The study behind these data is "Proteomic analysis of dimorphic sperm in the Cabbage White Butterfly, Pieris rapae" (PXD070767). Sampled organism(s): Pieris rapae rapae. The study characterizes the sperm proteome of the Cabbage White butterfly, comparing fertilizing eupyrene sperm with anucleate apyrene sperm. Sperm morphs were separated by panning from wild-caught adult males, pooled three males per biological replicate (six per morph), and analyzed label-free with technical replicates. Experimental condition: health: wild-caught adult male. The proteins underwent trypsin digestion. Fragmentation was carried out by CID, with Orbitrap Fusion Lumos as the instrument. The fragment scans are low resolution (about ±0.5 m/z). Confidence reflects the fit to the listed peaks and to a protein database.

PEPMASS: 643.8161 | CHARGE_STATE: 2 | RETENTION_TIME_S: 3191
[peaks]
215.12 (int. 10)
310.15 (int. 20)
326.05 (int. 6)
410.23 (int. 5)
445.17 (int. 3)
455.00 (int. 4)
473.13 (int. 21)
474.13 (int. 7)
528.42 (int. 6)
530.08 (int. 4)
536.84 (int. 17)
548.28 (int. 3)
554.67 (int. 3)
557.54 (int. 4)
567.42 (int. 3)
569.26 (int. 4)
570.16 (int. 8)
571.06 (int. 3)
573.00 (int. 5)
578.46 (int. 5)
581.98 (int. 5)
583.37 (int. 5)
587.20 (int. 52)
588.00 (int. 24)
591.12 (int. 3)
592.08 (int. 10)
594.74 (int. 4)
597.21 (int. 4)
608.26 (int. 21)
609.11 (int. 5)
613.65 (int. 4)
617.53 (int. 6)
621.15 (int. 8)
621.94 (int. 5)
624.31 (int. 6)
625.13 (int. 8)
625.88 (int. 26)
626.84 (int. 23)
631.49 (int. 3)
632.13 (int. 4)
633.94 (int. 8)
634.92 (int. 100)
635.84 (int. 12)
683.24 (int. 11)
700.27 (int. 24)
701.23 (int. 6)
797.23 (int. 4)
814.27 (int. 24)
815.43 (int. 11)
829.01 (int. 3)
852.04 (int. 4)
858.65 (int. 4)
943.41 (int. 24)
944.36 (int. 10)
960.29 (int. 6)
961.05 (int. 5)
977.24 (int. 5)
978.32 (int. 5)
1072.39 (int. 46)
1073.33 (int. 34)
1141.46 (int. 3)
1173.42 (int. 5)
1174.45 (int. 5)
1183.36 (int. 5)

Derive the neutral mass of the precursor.
The expression (m/z − 1.00728) × 2 evaluates to 1285.618 Da.

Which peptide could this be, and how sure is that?
LTEENLNYYK
Reliability: 99%
Runners-up: n/a

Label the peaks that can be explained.
  310.15 y2
  943.41 y7
  1072.39 y8
  536.84 y8²⁺
  1173.42 y9
  215.12 b2
  977.24 b8
  326.05 b3-H2O
  960.29 b8-NH3
  445.17 a4
  473.13 y3 or b4
  587.20 y4 or b5
  683.24 b6-NH3 or y5-NH3
  700.27 y5 or b6
  814.27 b7 or y6
  634.92 p-H2O²⁺
  944.36 y7+i
  1073.33 y8+i